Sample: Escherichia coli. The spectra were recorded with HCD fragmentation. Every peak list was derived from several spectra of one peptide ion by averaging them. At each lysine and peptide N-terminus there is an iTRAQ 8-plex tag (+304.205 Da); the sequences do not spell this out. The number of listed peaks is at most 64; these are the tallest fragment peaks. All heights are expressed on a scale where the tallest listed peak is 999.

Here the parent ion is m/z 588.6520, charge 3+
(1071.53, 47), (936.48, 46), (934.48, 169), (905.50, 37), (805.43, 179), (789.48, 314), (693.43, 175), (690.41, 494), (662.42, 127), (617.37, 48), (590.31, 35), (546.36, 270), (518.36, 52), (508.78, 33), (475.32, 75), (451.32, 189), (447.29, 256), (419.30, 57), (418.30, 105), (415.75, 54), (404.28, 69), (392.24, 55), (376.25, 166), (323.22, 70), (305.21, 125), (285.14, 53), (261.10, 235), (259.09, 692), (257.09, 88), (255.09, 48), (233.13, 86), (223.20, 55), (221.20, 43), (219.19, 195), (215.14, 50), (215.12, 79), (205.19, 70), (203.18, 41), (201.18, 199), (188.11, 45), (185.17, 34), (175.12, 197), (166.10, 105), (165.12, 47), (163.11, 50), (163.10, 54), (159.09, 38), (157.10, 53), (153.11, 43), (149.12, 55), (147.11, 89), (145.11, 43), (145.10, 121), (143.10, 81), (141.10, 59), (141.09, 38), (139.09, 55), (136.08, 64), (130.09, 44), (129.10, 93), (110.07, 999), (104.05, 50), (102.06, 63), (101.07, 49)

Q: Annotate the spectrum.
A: 175.12 y1 +R; 617.37 y5; 805.43 y7 +GM; 934.48 y8 +E; 1071.53 y9 +H; 376.25 b1 +A; 447.29 b2 +A; 546.36 b3 +V; 693.43 b4 +F; 415.75 b5^2 +H; 508.78 b7^2 +EG; 419.30 a2; 518.36 a3; 102.06 imm. E; 104.05 imm. M; 110.07 imm. H; 305.21 whole tag

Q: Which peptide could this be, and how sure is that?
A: AAVFHEGMSIIER
Match probability: 99%

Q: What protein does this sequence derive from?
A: RNA polymerase-associated protein RapA (rapA, P60240), residues 531 to 543.

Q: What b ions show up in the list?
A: b1, b2, b3, b4, b5 and b7.